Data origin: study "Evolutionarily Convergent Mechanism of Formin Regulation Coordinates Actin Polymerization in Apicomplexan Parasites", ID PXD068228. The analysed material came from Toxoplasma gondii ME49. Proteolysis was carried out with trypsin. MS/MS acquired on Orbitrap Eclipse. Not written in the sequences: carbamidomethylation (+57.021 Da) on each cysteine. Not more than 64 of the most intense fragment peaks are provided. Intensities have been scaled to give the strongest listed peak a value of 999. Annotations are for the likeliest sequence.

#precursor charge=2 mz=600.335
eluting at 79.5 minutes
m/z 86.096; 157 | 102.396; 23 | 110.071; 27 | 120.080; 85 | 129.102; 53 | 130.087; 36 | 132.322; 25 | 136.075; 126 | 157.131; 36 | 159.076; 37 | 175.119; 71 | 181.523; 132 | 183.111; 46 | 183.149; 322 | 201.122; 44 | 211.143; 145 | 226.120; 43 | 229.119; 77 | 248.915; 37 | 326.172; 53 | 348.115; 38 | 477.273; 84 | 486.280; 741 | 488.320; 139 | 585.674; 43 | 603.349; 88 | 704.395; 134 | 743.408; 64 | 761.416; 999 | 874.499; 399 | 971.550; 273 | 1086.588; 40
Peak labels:
imm(L/I)	86.10
internal GT	159.08
y1	175.12
internal PL-CO	183.15
a2	201.12
internal PL	211.14
b2	229.12
b3	326.17
y9-H2O++	477.27
y9++	486.28
y4	488.32
y5	603.35
y6	704.40
y7-H2O	743.41
y7	761.42
y8	874.50
y9	971.55
y10	1086.59
Putative IDs:
1) LDPLGTDLLSR, near certain
Modified residues: none
Molecular formula: C52H90N14O18
Calculated monoisotopic mass: 1198.6558 Da
Matched intensity: 84%
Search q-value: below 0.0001
Protein match: Cyclin-dependent kinase 2 homolog (TGME49_218220, A0A125YRL7)
Location: 253-263
Protein's organism: Toxoplasma gondii
Precursor neutral mass: 1198.655 Da